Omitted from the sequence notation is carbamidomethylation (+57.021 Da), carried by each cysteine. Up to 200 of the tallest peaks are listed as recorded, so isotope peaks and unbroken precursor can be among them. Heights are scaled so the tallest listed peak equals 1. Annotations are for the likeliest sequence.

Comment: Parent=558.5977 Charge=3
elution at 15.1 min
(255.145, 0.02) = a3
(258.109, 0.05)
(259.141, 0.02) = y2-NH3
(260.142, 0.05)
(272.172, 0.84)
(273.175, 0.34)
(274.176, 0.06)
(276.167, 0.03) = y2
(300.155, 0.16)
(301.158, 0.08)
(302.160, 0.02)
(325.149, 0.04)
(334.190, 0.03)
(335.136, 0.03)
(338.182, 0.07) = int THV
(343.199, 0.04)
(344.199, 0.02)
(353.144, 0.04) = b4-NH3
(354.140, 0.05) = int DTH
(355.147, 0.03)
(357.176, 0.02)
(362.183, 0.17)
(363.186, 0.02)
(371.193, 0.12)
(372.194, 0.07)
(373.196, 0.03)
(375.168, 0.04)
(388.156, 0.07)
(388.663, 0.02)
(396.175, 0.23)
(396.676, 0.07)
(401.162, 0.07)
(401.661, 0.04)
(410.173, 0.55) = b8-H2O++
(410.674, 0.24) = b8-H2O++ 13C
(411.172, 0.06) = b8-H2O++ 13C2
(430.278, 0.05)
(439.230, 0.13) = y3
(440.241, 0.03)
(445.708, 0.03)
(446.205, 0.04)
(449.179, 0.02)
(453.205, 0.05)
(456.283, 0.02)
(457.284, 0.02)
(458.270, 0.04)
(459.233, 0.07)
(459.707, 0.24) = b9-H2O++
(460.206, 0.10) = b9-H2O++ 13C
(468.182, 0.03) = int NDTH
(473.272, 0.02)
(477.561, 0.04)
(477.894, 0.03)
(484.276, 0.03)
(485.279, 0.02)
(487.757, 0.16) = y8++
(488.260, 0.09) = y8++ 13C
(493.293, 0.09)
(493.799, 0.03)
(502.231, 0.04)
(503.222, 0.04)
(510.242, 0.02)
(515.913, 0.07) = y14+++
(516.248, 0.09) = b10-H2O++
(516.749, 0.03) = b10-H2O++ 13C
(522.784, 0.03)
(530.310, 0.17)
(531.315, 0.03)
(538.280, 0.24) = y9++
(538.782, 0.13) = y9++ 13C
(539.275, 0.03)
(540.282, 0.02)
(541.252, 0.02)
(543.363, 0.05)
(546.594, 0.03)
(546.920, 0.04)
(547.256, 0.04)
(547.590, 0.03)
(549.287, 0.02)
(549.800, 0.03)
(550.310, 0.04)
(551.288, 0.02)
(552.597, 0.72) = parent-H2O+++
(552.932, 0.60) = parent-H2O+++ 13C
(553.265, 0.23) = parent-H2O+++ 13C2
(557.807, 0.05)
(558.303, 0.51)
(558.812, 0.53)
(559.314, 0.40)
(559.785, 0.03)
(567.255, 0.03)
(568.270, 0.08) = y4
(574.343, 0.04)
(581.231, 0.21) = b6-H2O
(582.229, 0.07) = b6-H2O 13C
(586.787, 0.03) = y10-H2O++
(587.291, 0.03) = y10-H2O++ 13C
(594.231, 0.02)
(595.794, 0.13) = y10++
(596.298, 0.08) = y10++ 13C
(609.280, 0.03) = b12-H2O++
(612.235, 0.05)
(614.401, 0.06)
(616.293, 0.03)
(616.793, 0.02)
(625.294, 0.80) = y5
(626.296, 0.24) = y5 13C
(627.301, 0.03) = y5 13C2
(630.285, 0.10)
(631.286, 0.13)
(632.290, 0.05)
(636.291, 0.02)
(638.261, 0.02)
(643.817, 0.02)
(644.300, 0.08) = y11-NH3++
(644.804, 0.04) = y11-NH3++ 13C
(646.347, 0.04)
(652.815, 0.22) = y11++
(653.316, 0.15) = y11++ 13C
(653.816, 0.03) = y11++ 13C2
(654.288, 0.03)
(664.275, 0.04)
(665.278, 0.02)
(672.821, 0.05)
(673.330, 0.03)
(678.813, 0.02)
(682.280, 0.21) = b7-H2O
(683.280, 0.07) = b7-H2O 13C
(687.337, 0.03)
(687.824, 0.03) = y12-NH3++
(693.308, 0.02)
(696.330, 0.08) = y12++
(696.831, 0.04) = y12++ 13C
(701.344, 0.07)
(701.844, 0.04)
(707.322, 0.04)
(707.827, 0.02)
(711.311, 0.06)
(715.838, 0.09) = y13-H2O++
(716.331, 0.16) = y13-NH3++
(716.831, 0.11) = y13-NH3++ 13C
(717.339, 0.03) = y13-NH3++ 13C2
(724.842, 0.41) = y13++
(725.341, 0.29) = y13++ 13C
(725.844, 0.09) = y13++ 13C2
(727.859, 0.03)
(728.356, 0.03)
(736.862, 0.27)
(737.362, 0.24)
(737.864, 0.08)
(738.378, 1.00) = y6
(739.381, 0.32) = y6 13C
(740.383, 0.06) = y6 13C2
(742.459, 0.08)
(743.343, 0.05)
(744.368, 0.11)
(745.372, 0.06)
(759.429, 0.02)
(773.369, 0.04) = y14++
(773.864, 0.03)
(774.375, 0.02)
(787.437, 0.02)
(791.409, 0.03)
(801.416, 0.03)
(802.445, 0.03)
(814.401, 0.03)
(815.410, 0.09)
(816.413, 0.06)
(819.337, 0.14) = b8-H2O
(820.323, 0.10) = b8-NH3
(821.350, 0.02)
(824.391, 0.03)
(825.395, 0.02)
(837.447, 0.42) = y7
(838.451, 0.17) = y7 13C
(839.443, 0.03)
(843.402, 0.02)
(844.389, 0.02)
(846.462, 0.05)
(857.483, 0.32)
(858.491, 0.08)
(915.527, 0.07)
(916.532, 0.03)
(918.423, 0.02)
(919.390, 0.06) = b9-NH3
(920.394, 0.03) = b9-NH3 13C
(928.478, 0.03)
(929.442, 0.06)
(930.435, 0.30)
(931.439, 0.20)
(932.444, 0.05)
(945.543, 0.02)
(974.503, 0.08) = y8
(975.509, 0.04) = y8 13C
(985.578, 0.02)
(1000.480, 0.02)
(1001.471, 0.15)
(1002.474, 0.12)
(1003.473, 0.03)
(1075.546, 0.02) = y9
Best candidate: QPGSNDTHVIGEYTR (confidence 0.90)
Elemental formula: C70H108N22O26 | Monoisotopic mass: 1672.7805 Da | Cleavages seen: 13 of 14 | Residues whose order the peaks leave open: T14-R15
Likely also present: IADALQDDPR (2+), giving 272.172: y2, 300.155: b3, 371.193: b4, 484.276: b5, 630.285: y5, 814.401: y7

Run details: The sample material stems from Myxococcus xanthus DK 1622. Experimental condition: strain: DK1622 background; material: cells. Digested with trypsin. These are HCD spectra acquired on Orbitrap Exploris 480.